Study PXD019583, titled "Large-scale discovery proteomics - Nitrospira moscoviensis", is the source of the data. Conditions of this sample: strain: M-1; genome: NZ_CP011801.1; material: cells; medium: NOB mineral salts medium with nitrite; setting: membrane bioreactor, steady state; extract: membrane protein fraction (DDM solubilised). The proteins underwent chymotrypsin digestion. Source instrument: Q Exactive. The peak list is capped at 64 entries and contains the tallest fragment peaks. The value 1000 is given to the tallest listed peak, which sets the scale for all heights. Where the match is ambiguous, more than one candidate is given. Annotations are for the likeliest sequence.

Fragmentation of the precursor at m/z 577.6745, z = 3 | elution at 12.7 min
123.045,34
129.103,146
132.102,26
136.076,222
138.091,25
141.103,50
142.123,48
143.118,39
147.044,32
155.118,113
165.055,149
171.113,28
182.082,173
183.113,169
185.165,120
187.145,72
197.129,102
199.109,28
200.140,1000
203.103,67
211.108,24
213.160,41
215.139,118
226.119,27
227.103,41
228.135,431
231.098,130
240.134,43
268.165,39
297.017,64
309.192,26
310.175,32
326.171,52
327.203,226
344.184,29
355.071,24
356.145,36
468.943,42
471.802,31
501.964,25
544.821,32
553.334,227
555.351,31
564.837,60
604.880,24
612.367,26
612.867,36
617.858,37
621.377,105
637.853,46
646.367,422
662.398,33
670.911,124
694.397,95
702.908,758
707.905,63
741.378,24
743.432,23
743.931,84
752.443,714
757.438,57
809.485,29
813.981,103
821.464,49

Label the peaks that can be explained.
y_1 (182.082) | y_7 (821.464) | y_9++ (553.334) | y_10++ (617.858) | y_11++ (646.367) | y_12++ (702.908) | y_12+++ (468.943) | y_13++ (752.443) | y_13+++ (501.964) | b_2 (228.135) | b_3 (327.203) | y_9-NH3++ (544.821) | y_11-NH3++ (637.853) | y_12-NH3++ (694.397) | y_13-H2O++ (743.432) | y_13-NH3++ (743.931) | b_2-NH3 (211.108) | b_3-H2O (309.192) | b_3-NH3 (310.175) | a_2 (200.140) | int(LG-CO) (143.118) | int(LG) (171.113) | int(LV-CO) (185.165) | int(LV) (213.160) | imm Y (136.076)

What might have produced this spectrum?
NLVLGEKRAKAVRNY
How sure: 99%